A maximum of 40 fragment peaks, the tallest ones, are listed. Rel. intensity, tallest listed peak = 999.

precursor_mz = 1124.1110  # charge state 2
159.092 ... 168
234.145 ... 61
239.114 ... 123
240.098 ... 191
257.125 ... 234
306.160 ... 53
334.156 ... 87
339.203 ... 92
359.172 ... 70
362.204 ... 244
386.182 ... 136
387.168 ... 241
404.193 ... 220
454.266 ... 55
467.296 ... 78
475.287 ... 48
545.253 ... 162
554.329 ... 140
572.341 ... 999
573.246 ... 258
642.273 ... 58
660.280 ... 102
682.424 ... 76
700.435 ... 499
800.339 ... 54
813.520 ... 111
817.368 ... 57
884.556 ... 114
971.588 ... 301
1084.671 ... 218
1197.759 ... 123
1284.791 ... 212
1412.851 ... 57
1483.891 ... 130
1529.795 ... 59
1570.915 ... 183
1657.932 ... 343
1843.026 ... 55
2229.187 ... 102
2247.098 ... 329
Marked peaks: imm. W at 159.092, y(2) at 234.145, b(2)-18 at 239.114, b(2)-17 at 240.098, b(2) at 257.125, int. FW-28 at 306.160, int. FW at 334.156, int. PIGA at 339.203, y(4) at 362.204, b(3)-18 at 386.182, b(3)-17 at 387.168, b(3) at 404.193, y(5) at 475.287, y(6)-18 at 554.329, y(6) at 572.341, b(4)-17 at 573.246, b(5)-17 at 660.280, y(7)-18 at 682.424, y(7) at 700.435, y(8) at 813.520, b(7)-18 at 817.368, y(9) at 884.556, y(10) at 971.588, y(11) at 1084.671, y(12) at 1197.759, y(13) at 1284.791, y(14) at 1412.851, y(15) at 1483.891, y(16) at 1570.915
Proposed peptide: QQFWSSAQSLLSAIKPIGASK
Estimated probability: 99%
PTMs: none
Chemical formula: C102H163N27O30
Intensity explained: 80%
Bond coverage: 16 of 20
Measured neutral mass: 2246.207 Da
Residues the ladder does not order: W4-S5, G18-A19, S20-K21

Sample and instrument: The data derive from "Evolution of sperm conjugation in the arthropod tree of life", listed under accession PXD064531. Sample conditions: organism: Cuerna striata; material: spermatostyles (pooled from several males); extract: SDS-PAGE gel slice, in-gel tryptic digest; fraction: gel slice 2. The proteins underwent trypsin digestion. What were the spectra measured on? Orbitrap Fusion Lumos.